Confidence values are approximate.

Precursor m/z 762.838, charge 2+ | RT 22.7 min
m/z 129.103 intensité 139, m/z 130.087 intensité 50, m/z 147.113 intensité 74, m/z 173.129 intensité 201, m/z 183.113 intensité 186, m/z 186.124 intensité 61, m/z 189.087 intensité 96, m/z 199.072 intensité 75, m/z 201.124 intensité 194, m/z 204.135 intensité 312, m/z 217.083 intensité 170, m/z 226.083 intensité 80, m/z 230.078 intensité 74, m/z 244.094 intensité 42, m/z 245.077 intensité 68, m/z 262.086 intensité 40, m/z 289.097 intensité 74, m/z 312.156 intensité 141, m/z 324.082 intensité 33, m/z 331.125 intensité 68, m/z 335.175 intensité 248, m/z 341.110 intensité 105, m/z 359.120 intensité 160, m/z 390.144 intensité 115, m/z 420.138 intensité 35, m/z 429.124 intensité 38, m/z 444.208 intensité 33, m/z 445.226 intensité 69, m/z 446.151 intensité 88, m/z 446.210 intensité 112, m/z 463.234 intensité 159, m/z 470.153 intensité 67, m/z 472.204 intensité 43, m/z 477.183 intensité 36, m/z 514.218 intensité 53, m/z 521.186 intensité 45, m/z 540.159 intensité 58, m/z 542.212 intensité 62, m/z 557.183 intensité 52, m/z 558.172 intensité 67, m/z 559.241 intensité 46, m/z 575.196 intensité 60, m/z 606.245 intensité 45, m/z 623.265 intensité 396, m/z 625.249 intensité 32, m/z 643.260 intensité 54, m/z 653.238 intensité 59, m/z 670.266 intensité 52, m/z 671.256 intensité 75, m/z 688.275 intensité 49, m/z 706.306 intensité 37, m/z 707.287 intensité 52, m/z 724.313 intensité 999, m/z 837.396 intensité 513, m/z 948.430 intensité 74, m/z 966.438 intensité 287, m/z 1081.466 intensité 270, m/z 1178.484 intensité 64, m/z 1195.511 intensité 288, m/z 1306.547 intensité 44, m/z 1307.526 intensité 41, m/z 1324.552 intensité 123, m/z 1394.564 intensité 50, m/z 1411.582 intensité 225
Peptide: ISENDEITC[+57.0215]QMGK - 99%
PTMs: carbamidomethylation on C9 | Chemical formula: C60H101N17O25S2 | Intensity explained: 91% | Backbone bonds with an ion: 12 of 12 | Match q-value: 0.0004 | Protein match: Complement factor H (CFH, A0A452TER0) | Residues: 905-917 | Neutral mass: 1523.661 Da | Residues whose order the peaks leave open: none
Explained peaks:
147.11	y1
204.14	y2
335.18	y3
463.23	y4
623.27	y5
724.31	y6
837.40	y7
966.44	y8
1081.47	y9
1195.51	y10
1324.55	y11
1411.58	y12
201.12	b2
444.21	b4
559.24	b5
688.28	b6
129.10	y1-H2O
130.09	y1-NH3
186.12	y2-H2O
445.23	y4-H2O
446.21	y4-NH3
707.29	y6-NH3
948.43	y8-H2O
1178.48	y10-NH3
1306.55	y11-H2O
1307.53	y11-NH3
1394.56	y12-NH3
183.11	b2-H2O
312.16	b3-H2O
542.21	b5-NH3
670.27	b6-H2O
671.26	b6-NH3
173.13	a2
189.09	internal SE-CO
199.07	internal SE-H2O
217.08	internal SE
226.08	internal EN-H2O
230.08	internal ND
244.09	internal EN
245.08	internal DE
262.09	internal TC[+57.0215]
289.10	internal C[+57.0215]Q
331.13	internal SEN
341.11	internal END-H2O
359.12	internal END
390.14	internal TC[+57.0215]Q
420.14	internal C[+57.0215]QM
446.15	internal SEND
472.20	internal NDEI
521.19	internal TC[+57.0215]QM

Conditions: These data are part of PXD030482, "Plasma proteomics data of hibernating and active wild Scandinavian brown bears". The specimen is from Ursus arctos arctos. Proteins were proteolysed with trypsin. Which instrument and fragmentation? Q Exactive HF and HCD.